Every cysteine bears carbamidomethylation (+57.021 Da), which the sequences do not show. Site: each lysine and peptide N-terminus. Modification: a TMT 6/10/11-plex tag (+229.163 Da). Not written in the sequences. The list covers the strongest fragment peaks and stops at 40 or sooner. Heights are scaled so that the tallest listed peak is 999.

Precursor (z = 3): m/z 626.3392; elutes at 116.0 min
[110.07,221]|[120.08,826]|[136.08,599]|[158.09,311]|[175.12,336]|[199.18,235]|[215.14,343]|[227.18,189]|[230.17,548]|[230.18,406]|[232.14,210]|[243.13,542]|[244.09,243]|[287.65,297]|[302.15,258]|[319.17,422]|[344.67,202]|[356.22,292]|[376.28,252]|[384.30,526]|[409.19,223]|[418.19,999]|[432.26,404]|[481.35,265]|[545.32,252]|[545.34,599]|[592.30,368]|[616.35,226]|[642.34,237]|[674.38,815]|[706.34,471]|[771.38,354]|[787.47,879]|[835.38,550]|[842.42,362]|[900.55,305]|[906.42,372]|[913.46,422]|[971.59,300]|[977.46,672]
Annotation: 158.09: y1-NH3; 175.12: y1; 199.18: internal II-CO; 215.14: internal IE-CO; 227.18: internal II; 230.17: intact tag; 232.14: y2; 243.13: internal IE; 244.09: internal NE; 302.15: y3-NH3; 319.17: y3; 356.22: internal IIE; 432.26: y4; 545.34: y5; 592.30: b4; 642.34: b5-CH4SO; 674.38: y6; 706.34: b5; 771.38: b6-CH4SO; 787.47: y7; 835.38: b6; 842.42: b7-CH4SO; 900.55: y8; 906.42: b7; 913.46: b8-CH4SO; 971.59: y9; 977.46: b8
Candidate peptides: {"GM(ox)GTNEAAIIEILSGR": "99%"}
PTMs: oxidation on M2
Calculated mass: 1875.9927 Da
Mass error: +1.6 ppm
Organism: Homo sapiens

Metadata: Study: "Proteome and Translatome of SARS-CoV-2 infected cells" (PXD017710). Derived from Homo sapiens. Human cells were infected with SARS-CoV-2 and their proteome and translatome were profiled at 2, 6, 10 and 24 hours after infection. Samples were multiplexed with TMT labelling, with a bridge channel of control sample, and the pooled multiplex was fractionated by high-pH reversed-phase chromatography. Sample details: run type: fraction series; material: cells; fraction: 5. The proteins were cleaved with trypsin. Note that the data were acquired on Q Exactive HF with HCD fragmentation.